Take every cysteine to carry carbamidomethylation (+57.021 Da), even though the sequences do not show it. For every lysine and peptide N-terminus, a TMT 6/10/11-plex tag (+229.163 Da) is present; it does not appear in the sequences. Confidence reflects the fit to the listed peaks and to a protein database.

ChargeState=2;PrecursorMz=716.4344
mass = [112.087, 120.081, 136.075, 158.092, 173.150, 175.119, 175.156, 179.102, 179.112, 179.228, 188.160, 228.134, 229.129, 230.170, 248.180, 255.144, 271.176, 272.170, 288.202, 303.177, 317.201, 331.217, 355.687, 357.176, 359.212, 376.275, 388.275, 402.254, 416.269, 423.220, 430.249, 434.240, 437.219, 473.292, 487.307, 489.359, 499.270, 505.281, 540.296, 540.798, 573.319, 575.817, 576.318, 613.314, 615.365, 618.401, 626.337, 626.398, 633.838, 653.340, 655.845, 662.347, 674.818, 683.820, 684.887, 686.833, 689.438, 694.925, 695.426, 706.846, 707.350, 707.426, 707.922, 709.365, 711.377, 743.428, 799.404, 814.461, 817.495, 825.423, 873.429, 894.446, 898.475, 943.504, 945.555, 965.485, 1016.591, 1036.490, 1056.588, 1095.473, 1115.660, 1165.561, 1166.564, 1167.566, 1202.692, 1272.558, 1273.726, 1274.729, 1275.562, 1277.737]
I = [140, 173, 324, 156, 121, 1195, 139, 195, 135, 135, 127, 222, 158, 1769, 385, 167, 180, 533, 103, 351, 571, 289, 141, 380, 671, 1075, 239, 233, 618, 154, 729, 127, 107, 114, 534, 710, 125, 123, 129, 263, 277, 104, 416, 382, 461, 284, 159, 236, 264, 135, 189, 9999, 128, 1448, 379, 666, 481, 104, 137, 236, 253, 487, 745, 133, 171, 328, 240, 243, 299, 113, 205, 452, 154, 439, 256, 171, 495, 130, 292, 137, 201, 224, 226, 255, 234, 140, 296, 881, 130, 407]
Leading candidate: SVAQQAELK (near certain, 99%)
Modifications: only the fixed ones
Formula: C57[13C]8H112N14[15N]2O19
Matched intensity: 27%
Specificity: one end was not made by the enzyme
Residues the ladder does not order: none
Interpreted peaks: 230.170 [whole tag], 376.275 [y1], 707.922 [precursor-NH3²⁺], 489.359 [y2], 416.269 [b2], 317.201 [b1], 487.307 [b3], 1016.591 [y7], 707.426 [precursor-H2O²⁺], 689.438 [y4], 615.365 [b4], 943.504 [b7], 743.428 [b5], 817.495 [y5], 1056.588 [b8], 618.401 [y3], 945.555 [y6], 814.461 [b6], 388.275 [a2], 1115.660 [y8]

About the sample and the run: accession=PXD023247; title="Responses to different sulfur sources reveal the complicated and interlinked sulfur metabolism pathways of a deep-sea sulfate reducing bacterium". The sample derives from Oceanidesulfovibrio marinus. Proteolysis was carried out with trypsin. Note that the data were acquired on Q Exactive Plus with HCD fragmentation.